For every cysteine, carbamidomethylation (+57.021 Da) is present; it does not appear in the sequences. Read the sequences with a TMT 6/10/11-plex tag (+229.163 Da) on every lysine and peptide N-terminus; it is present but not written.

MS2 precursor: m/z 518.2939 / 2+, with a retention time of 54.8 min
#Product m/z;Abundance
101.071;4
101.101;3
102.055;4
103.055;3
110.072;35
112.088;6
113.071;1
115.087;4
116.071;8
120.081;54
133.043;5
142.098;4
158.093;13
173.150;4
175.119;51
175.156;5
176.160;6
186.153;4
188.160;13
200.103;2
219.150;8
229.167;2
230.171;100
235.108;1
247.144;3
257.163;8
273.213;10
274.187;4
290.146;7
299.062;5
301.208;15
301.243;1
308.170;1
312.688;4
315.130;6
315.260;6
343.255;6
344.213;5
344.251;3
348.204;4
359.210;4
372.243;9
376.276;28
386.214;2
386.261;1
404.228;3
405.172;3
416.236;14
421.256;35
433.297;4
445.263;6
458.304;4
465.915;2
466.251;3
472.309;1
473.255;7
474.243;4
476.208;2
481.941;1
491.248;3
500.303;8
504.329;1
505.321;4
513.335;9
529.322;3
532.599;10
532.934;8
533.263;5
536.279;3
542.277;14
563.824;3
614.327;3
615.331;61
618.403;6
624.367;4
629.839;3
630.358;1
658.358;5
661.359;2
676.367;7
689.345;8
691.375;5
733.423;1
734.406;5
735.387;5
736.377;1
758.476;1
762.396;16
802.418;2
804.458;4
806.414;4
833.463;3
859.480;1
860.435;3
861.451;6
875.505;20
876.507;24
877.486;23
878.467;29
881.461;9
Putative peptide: AAQDFVR (prob. 0.99)
Modified residues: only the fixed ones | Elemental formula: C43[13C]4H75N12[15N]O13 | Calculated mass: 1034.5712 Da | Precursor error: +2.0 ppm | Explained intensity: 47% | Measured neutral mass: 1034.573 Da
Ions assigned: 175.119 is y1 | 274.187 is y2 | 421.256 is y3 | 536.279 is y4 | 735.387 is y6 | 301.208 is b1 | 372.243 is b2 | 500.303 is b3 | 615.331 is b4 | 762.396 is b5 | 158.093 is y1-NH3 | 257.163 is y2-NH3 | 404.228 is y3-NH3 | 273.213 is a1 | 344.251 is a2 | 472.309 is a3 | 734.406 is a5 | 315.130 is int(AQD) | 101.071 is imm. Q | 112.088 is imm. R-NH3 | 120.081 is imm. F | 230.171 is intact tag

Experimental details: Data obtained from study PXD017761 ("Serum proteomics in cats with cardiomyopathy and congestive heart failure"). The sample analysed here came from Felis catus. Conditions of this sample: material: serum. The protease here was trypsin. The measurements were made on Q Exactive.